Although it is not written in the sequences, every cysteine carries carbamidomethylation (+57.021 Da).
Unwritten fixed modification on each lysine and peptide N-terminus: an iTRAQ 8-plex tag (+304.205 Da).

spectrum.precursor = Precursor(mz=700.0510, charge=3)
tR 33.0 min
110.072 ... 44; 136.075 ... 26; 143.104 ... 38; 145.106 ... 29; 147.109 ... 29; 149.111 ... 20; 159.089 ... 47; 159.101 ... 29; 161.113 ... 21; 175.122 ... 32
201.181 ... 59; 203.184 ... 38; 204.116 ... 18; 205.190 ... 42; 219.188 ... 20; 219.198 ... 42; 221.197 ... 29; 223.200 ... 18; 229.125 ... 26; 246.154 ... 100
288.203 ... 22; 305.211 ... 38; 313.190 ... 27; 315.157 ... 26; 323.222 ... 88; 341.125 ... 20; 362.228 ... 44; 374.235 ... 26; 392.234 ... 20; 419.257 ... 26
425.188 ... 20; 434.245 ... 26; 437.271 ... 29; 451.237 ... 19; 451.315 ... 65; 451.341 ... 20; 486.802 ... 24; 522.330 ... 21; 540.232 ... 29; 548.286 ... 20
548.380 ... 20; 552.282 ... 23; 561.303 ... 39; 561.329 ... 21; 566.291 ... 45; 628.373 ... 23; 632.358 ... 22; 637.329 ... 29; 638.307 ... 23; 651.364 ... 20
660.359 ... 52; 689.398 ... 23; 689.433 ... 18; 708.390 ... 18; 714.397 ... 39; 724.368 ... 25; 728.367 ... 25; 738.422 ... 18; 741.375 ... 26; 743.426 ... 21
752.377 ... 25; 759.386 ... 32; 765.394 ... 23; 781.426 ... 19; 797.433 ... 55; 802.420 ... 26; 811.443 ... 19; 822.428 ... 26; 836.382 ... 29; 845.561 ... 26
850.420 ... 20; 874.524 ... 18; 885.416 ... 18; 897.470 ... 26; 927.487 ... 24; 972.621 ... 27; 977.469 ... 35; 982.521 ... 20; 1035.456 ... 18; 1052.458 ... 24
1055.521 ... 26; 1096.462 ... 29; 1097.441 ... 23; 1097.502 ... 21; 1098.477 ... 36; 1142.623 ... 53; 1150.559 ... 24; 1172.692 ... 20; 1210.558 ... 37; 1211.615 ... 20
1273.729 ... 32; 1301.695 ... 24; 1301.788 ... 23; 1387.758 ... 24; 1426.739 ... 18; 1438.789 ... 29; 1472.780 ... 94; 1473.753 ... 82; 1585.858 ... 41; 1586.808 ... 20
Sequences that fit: {"RLDALVAEEHVTVDAR": "99%"}
Modified residues: only the fixed ones; Molecular formula: C83[13C]7H152N27[15N]O29; Monoisotopic mass: 2097.1485 Da; Share of listed intensity explained: 20%; Backbone bonds with an ion: 10 of 15; Measured neutral mass: 2097.131 Da; Order taken from the database: R1-D3, A4-L5, T12-D14
Peak labels: y1 = 175.12; y2 = 246.15; y5 = 561.30; y6 = 660.36; y7 = 797.43; y9 = 1055.52; b3 = 689.43; b5++ = 437.27; b6 = 972.62; b6++ = 486.80; b7++ = 522.33; b8 = 1172.69; b9++ = 651.36; b10 = 1438.79; b4-NH3 = 743.43; b12-NH3++ = 811.44; H immonium = 110.07; tag ion = 305.21

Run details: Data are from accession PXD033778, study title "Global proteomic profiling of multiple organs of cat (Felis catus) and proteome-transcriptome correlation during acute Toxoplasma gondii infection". The sample derives from Felis catus. Experimental condition: time: 7 days post-infection. The digestion used trypsin. Source instrument: TripleTOF 5600.